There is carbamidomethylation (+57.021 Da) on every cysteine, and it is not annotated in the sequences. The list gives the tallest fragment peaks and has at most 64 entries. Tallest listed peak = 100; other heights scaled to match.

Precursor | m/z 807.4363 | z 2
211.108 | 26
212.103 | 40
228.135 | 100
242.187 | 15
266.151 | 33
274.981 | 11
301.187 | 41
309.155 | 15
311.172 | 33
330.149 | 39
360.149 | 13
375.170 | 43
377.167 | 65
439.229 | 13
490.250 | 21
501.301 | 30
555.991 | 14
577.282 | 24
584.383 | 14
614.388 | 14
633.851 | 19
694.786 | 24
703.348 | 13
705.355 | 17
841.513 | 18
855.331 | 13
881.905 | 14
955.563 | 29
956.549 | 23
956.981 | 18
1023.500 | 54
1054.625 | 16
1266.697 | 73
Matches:
1. ISM[Oxidation]PDVNLNLK[Lactyl]GPK (moderate, 75%)
Explained peaks:
211.108 | 26 = ?
212.103 | 40 = ?
228.135 | 100 = ?
242.187 | 15 = ?
266.151 | 33 = ?
274.981 | 11 = ?
301.187 | 41 = y3
309.155 | 15 = ?
311.172 | 33 = ?
330.149 | 39 = b3-H2O
360.149 | 13 = ?
375.170 | 43 = ?
377.167 | 65 = ?
439.229 | 13 = ?
490.250 | 21 = ?
501.301 | 30 = y4
555.991 | 14 = ?
577.282 | 24 = ?
584.383 | 14 = ?
614.388 | 14 = y5
633.851 | 19 = y11²⁺
694.786 | 24 = ?
703.348 | 13 = ?
705.355 | 17 = ?
841.513 | 18 = y7
855.331 | 13 = ?
881.905 | 14 = ?
955.563 | 29 = y8
956.549 | 23 = ?
956.981 | 18 = ?
1023.500 | 54 = ?
1054.625 | 16 = y9
1266.697 | 73 = y11

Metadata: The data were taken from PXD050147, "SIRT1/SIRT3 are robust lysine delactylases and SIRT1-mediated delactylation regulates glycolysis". Sample from Homo sapiens. Sample conditions: strain: HepG2; material: cells; health: hepatoblastoma; genotype: wild type; extract: lysine lactylation peptide enrichment (pan anti-Kla). Proteolysis: trypsin. These are HCD spectra acquired on Q Exactive HF.